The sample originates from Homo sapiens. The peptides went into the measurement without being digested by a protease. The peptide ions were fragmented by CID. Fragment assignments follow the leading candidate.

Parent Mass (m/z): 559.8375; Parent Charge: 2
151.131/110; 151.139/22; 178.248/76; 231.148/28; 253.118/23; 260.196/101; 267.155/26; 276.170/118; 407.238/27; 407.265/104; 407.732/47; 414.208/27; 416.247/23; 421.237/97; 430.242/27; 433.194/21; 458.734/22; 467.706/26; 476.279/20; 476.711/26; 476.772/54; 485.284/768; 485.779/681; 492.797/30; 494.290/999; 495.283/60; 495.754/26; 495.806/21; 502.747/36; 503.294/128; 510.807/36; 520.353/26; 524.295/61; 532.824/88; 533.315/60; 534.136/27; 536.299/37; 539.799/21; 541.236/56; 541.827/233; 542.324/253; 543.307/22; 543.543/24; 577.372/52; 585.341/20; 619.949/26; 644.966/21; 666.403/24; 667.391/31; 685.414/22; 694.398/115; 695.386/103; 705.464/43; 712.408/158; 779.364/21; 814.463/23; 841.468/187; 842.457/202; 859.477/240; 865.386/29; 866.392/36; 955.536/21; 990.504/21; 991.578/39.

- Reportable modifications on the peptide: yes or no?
  No.

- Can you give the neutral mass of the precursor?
  By the relation M = (m/z − 1.00728) × 2, M is 1117.660 Da.

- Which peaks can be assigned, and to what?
  260.196 is y2; 267.155 is b2-H2O; 276.170 is int FK; 407.265 is y3; 414.208 is b3; 421.237 is b7-H2O²⁺; 430.242 is b7²⁺; 485.284 is b8-H2O²⁺; 485.779 is b8-NH3²⁺; 494.290 is b8²⁺; 495.806 is y8²⁺; 520.353 is y4; 524.295 is b4-H2O; 577.372 is y5; 694.398 is b6-H2O; 695.386 is b6-NH3; 705.464 is y6; 712.408 is b6; 841.468 is b7-H2O; 842.457 is b7-NH3; 859.477 is b7

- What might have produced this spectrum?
  QREKGIFKL - 99%

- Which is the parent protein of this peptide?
  ETS-related transcription factor Elf-1 (ELF1, P32519), residues 232 to 240 (not unique: other genes encoding it, 2).

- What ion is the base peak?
  m/z 494.290: b8²⁺, the first 8 residues (QREKGIFK), charge 2+.

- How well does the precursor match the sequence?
  The m/z should be 559.8377 in theory, so the error is -0.3 ppm.